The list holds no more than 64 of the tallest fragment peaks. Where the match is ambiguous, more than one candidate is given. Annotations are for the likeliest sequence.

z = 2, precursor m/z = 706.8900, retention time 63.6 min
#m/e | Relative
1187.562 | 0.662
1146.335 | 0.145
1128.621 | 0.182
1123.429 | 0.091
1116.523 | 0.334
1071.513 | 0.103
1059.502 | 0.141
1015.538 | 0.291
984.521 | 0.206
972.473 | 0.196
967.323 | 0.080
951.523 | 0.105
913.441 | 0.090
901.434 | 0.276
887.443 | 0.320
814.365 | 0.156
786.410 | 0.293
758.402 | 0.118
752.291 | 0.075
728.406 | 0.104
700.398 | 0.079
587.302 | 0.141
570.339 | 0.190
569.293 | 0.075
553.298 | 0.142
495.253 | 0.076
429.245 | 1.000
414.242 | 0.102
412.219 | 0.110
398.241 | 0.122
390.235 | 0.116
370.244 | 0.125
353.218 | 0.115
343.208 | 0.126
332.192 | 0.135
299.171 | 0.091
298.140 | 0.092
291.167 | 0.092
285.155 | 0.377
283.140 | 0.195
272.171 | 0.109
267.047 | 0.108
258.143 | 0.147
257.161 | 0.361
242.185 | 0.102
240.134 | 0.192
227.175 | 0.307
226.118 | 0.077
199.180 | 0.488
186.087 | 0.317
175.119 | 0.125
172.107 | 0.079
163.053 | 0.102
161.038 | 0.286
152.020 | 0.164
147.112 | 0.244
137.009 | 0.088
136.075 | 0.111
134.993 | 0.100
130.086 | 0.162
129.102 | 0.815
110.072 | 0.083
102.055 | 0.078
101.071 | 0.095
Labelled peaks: 101.07 -> Q immonium, 102.06 -> E immonium, 129.10 -> y1-H2O+, 130.09 -> y1-NH3+, 147.11 -> y1+, 186.09 -> b3+, 257.16 -> y2-H2O+, 258.14 -> y2-NH3+, 283.14 -> internal-PGQ, 285.16 -> b4+, 332.19 -> y3+, 370.24 -> a5+, 398.24 -> b5+, 412.22 -> y4-NH3+, 429.25 -> y4+, 758.40 -> y7+, 887.44 -> y8+, 1015.54 -> y9+, 1128.62 -> y10+
Proposed peptide: GGAVLKEDTLPGQK
Est. probability: 0.99
Modified residues: none
Backbone bonds with an ion: 8 of 13
Residues whose order the peaks leave open: G1-A3, D8-L10, G12-Q13
Likely interfering peptide: ILAGSADSEGVAAPR/2 at m/z 707.37, with 175.12 -> y1+, 227.18 -> b2+, 272.17 -> y2+, 343.21 -> y3+, 414.24 -> y4+, 786.41 -> y8+, 901.43 -> y9+, 972.47 -> y10+, 1059.50 -> y11+, 1116.52 -> y12+, 1187.56 -> y13+

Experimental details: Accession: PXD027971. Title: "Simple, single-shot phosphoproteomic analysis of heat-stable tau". Organisms in this study: Macaca mulatta and Rattus norvegicus. Conditions of this sample: material: dorsolateral prefrontal cortex; time: 25.3 years of age; age group: aged; extract: heat-stable fraction, total lysate (unenriched). Digestion of the proteins employed trypsin. Spectra were acquired on Q Exactive.